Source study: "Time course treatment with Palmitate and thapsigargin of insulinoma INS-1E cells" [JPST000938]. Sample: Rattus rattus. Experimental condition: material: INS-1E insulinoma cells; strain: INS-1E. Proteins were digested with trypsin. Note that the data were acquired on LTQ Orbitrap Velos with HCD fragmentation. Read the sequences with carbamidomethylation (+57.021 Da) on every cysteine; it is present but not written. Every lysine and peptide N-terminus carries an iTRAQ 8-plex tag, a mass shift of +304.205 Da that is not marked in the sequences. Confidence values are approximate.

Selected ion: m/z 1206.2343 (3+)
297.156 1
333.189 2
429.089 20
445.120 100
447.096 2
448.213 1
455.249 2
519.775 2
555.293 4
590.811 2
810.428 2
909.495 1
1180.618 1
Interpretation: FTEQVEAAVEALSSDPAQPM(ox)DENEFIDASR [0.60]
Fragment ions: 333.189 [y3]; 448.213 [y4]; 810.428 [b4]; 909.495 [b5]; 1180.618 [b8]